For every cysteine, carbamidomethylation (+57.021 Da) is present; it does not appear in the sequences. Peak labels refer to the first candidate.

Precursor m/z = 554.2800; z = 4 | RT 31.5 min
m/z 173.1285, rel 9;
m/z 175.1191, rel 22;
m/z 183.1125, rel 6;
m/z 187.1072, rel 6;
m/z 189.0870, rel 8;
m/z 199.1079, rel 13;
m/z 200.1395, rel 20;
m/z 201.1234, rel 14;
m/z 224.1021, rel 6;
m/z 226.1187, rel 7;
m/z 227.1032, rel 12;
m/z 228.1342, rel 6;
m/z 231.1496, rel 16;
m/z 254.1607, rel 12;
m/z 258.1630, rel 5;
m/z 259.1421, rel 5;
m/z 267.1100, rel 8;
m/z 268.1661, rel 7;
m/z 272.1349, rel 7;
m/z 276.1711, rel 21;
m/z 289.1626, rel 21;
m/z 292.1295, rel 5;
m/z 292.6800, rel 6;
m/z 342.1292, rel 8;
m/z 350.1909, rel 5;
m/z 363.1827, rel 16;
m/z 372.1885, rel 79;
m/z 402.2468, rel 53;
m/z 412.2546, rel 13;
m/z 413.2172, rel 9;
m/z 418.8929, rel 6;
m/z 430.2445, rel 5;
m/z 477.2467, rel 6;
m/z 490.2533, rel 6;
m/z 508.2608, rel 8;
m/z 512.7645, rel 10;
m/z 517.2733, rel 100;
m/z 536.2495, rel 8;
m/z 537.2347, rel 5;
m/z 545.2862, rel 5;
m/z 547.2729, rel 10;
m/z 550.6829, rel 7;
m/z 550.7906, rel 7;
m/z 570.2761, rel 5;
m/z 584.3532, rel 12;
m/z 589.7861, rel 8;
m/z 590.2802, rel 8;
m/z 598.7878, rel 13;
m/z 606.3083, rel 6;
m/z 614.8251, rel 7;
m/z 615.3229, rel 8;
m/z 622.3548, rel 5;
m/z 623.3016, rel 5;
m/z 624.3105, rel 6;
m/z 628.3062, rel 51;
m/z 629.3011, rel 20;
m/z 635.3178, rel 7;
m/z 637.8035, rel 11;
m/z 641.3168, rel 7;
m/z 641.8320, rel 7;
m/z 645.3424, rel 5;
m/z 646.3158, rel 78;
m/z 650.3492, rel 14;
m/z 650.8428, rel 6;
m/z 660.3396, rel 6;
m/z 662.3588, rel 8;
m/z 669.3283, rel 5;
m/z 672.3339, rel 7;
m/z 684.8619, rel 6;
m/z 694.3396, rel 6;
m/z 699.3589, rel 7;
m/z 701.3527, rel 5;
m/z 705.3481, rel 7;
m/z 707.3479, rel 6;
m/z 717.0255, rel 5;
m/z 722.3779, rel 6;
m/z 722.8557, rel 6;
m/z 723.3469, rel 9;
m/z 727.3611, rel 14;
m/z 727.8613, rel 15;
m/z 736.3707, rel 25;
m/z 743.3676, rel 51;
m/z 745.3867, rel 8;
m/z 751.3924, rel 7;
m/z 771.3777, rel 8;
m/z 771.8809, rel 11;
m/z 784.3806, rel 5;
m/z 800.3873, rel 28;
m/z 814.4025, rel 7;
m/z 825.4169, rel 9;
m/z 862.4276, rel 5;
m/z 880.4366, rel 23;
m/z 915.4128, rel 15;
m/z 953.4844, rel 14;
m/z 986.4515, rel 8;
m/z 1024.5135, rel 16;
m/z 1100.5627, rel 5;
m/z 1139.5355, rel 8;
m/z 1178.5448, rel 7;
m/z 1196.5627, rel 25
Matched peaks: y1 175.1191, internal-PE-CO 199.1079, internal-LN-CO 200.1395, internal-PE 227.1032, internal-LN 228.1342, b2-H2O 258.1630, y4 2+ 259.1421, internal-HE 267.1100, internal-PGI 268.1661, y2-NH3 272.1349, b2 276.1711, y2 289.1626, internal-YQ 292.1295, internal-PED 342.1292, y6-H2O 2+ 363.1827, y6 2+ 372.1885, y3 402.2468, b4-NH3 413.2172, b4 430.2445, y4 517.2733, b10-NH3 2+ 606.3083, b10 2+ 614.8251, b10 2+ isotope 615.3229, y5-H2O 628.3062, b11-NH3 2+ 641.8320, y5 646.3158, b11 2+ 650.3492, internal-PGIKHE 662.3588, b13-H2O 2+ 727.3611, b13-NH3 2+ 727.8613, b13 2+ 736.3707, y6 743.3676, y7 800.3873, y8 915.4128, y9 986.4515
Assignment: KFPGIKHEYQAN[+0.9840]GPEDLNR
Match confidence: 0.99
Modifications: deamidation on N12 | Molecular formula: C98H148N28O31 | Precursor mass error: +2.0 ppm | Matched intensity: 58% | Bond coverage: 11 of 18 | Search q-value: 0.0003 | From protein: Destrin (Dstn, Q9R0P5) | Protein positions: 127-145 | Protein's organism: Mus musculus | Neutral mass: 2213.091 Da | Stretches of unproven order: K1-F2, P3-G4, I5-Q10

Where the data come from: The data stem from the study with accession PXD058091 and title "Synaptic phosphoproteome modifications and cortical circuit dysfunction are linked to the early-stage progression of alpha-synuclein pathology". The sample was prepared from Mus musculus. Recorded for this sample: strain: C57; material: sensorimotor cortex homogenate; treatment: alpha-synuclein preformed fibrils; time: 3 months post-injection; extract: phosphopeptide enrichment (PolyMAC). Protease: trypsin. Fragmentation was carried out by HCD, with Orbitrap Fusion Lumos as the instrument.